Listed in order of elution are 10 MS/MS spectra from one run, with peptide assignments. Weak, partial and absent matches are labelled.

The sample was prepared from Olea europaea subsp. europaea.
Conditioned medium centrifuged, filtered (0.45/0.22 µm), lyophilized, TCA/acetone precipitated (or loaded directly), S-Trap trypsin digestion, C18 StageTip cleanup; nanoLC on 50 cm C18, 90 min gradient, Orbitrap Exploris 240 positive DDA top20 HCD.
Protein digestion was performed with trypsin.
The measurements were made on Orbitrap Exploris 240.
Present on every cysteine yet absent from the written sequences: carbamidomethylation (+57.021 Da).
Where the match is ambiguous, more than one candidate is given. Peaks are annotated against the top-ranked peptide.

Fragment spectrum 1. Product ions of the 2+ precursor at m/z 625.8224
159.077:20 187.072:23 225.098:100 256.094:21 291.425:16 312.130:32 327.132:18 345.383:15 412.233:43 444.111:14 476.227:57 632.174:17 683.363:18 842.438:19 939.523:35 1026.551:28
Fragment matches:
939.523 y9
1026.551 y10
225.098 b2
312.130 b3
Best match: SHSPPEDVALAK [60%]; alternatively another sequence or form [40%]

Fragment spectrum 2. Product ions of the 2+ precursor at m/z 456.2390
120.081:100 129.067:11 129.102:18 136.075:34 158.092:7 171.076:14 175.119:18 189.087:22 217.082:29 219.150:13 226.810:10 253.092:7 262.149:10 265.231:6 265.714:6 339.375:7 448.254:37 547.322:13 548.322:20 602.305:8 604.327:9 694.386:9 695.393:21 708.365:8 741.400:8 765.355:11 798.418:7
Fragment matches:
175.119 y1
262.149 y2
448.254 y4
547.322 y5
694.386 y6
217.082 b2
158.092 y1-17
189.087 a2
120.081 imm F
548.322 y5 13C
695.393 y6 13C
Best match: TDFVVSSR selected as M+1 [99%]

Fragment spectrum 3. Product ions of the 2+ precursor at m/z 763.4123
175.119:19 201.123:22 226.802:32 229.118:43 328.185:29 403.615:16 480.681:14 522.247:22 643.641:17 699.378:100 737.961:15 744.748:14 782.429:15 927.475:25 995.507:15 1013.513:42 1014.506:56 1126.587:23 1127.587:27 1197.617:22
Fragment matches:
175.119 y1
782.429 y7
1013.513 y10
1126.587 y11
229.118 b2
328.185 b3
995.507 y10-18
201.123 a2
1127.587 y11 13C
Best match: DLVALSGSHTIGQAR selected as M+1 [90%]

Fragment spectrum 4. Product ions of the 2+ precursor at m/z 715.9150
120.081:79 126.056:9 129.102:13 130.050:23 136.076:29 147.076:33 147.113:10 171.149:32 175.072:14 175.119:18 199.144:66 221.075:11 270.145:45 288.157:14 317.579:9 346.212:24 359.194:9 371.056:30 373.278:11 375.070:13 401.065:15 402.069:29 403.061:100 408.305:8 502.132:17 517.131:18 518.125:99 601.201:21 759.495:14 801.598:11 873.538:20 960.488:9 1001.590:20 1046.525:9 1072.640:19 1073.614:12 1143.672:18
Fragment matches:
147.113 y1
373.278 y3
759.495 y7
873.538 y8
1001.590 y9
1072.640 y10
1143.672 y11
175.072 b2
288.157 b3
359.194 b4
129.102 y1-18
270.145 b3-18
147.076 a2
Best match: SSLAAQNSVTVLLK [99%]

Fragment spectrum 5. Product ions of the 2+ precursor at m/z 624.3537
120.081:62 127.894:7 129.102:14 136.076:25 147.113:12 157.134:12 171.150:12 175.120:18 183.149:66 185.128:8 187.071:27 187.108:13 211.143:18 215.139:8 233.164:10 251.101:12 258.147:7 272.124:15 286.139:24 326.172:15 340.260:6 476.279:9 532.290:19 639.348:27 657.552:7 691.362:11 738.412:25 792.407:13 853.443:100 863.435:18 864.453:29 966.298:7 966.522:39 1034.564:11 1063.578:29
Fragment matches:
175.120 y1
476.279 y4
639.348 y5
738.412 y6
853.443 y7
966.522 y8
1063.578 y9
532.290 y9(2+)
185.128 b2
157.134 a2
183.149 internal PI-28
211.143 internal PI
215.139 internal TL
251.101 internal YS
326.172 internal PID
136.076 imm Y
Best match: IAPIDVYSTLR [99%]

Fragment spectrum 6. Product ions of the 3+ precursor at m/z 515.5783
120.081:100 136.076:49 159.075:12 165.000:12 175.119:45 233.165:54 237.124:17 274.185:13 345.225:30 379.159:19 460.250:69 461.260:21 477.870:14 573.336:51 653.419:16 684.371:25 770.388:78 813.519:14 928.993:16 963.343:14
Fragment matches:
175.119 y1
274.185 y2
345.225 y3
460.250 y4
573.336 y5
379.159 b3
684.371 y6-17
237.124 a2
120.081 imm F
136.076 imm Y
Best match: YTNMFDAQLDAVR selected as M+1 [98%]

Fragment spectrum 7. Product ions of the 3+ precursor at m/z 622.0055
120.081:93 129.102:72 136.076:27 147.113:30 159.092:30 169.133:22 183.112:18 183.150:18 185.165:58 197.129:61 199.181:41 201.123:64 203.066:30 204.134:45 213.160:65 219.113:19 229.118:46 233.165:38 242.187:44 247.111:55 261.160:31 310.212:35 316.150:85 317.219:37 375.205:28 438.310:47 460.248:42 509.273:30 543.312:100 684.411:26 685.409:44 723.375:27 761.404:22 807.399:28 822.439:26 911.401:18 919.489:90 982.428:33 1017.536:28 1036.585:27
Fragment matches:
147.113 y1
204.134 y2
317.219 y3
543.312 y5
1036.585 y10
761.404 y15(2+)
229.118 b2
129.102 y1-18
201.123 a2
310.212 internal LVP
Best match: LDLGNSNLSGHLVPELGK selected as M+1 [90%]

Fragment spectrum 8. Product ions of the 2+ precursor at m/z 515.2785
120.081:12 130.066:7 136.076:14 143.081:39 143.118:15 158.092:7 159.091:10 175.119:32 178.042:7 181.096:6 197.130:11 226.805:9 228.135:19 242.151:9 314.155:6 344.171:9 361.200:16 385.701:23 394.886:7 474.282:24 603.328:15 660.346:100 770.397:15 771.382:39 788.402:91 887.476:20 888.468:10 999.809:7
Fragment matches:
175.119 y1
361.200 y2
474.282 y3
603.328 y4
660.346 y5
788.402 y6
887.476 y7
143.081 b2
242.151 b3
158.092 y1-17
344.171 y2-17
770.397 y6-18
771.382 y6-17
385.701 y6-18(2+)
228.135 internal VQ
159.091 imm W
Best match: AAVQGELWR [99%]

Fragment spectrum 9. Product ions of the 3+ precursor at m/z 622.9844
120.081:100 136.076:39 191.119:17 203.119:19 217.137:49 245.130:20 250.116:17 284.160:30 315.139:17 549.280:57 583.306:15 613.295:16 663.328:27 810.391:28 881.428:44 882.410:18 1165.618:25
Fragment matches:
549.280 y5
663.328 y6
810.391 y7
881.428 y8
245.130 b2
217.137 a2
120.081 imm F
136.076 imm Y
Best match: MIELESVALAFNPYGGR [90%]

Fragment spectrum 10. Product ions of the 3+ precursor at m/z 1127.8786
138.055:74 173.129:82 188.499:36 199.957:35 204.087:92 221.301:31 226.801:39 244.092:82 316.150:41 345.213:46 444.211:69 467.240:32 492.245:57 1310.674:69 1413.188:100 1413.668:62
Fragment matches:
345.213 y3
1310.674 y12
316.150 b3
444.211 b4
173.129 a2
Best match: TVDQLPMNVGDQHYDPLFPFGYGLTTEPTK selected as M+1 [55%]; alternatively another sequence or form [45%]